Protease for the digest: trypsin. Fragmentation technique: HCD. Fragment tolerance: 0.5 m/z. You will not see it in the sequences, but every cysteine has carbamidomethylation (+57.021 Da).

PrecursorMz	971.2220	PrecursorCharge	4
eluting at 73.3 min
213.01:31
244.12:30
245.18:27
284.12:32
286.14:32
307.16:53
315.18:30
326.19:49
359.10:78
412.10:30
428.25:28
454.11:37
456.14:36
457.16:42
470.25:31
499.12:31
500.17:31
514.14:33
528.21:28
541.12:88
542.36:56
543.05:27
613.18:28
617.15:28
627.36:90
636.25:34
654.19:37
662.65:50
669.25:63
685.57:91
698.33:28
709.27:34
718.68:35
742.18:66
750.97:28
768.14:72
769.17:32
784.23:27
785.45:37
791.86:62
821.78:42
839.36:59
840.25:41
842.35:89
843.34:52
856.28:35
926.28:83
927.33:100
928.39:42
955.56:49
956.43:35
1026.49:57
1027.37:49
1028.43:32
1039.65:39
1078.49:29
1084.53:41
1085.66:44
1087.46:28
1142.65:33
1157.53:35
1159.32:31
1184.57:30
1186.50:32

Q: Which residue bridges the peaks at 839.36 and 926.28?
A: A difference of 86.92 is observed; it matches serine (S), residue mass 87.03.

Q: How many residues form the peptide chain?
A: Number of residues: 38.

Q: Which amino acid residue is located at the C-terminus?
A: Lysine, K.

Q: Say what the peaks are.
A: 307.16 is y(2)+ +CK | 454.11 is y(3)+ +F | 541.12 is y(4)+ +S | 669.25 is y(5)+ +Q | 768.14 is y(6)+ +V | 839.36 is y(7)+ +A | 926.28 is y(8)+ +S | 1039.65 is y(9)+ +L | 1186.50 is y(10)+ +F | 1078.49 is y(21)++ | 785.45 is b(8)+ | 856.28 is b(9)+ +A | 927.33 is b(10)+ +A | 1026.49 is b(11)+ +V | 1157.53 is b(12)+ +M | 750.97 is b(15)++ +LET | 769.17 is y(6)+ isotope | 840.25 is y(7)+ isotope | 928.39 is b(10)+ isotope

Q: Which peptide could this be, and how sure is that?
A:
#1 ALGEEGDIAAVMLETVQGEGGVNPASAEFLSAVQSFCK - 99%

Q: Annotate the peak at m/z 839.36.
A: Ion y(7)+ is the peak at m/z 839.36: the last 7 residues (AVQSFCK), charge 1+.

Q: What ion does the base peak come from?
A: At m/z 927.33 the ion is b(10)+, which denotes the first 10 residues (ALGEEGDIAA), charge 1+.

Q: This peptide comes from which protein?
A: Acetylornithine aminotransferase (argD, P36839), residues 162 to 199.

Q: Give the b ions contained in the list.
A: b8, b9, b10, b11, b12 and b15.